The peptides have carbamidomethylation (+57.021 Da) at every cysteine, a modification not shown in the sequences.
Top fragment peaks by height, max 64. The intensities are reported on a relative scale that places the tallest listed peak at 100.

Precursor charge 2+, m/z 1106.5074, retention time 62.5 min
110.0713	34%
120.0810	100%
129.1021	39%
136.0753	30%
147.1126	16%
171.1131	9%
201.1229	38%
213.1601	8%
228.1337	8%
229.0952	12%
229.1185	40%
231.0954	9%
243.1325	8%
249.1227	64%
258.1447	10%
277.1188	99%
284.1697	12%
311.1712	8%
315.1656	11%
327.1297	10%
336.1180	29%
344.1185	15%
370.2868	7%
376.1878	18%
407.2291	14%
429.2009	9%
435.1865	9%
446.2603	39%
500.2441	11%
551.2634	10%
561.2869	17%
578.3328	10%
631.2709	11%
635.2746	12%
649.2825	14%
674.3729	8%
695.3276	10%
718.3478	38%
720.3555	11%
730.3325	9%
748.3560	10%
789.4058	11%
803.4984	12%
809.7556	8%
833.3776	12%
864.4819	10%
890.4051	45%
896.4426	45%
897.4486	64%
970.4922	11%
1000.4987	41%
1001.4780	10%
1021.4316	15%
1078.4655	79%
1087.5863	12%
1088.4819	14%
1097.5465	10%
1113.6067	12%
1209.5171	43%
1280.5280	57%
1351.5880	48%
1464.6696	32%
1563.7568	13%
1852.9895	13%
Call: GYDLEAVLAAMGMGDAFSEHK
Probability correct: 99%
PTMs: none
Molecular formula: C96H146N24O32S2
Matched intensity: 55%
Bond coverage: 14 of 20
Taxon: Homo sapiens
Precursor neutral mass: 2211.000 Da
Order not fixed by the main ion series: G1-D3, L4-A6, A16-F17, S18-E19
Matched peaks:
147.1126 → y1
284.1697 → y2
500.2441 → y4
718.3478 → y6
833.3776 → y7
890.4051 → y8
1021.4316 → y9
1078.4655 → y10
1209.5171 → y11
1280.5280 → y12
1351.5880 → y13
1464.6696 → y14
1563.7568 → y15
336.1180 → b3
649.2825 → b6
748.3560 → b7
129.1021 → y1-H2O
631.2709 → b6-H2O
730.3325 → b7-H2O
720.3555 → a7
171.1131 → int(AV)
201.1229 → int(DL-CO)
213.1601 → int(VL)
229.1185 → int(DL)
243.1325 → int(LE)
429.2009 → int(DLEA)
435.1865 → int(AFSE)
110.0713 → Imm-H
120.0810 → Imm-F
136.0753 → Imm-Y

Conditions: The sample was sourced from Homo sapiens. Fragmentation: HCD.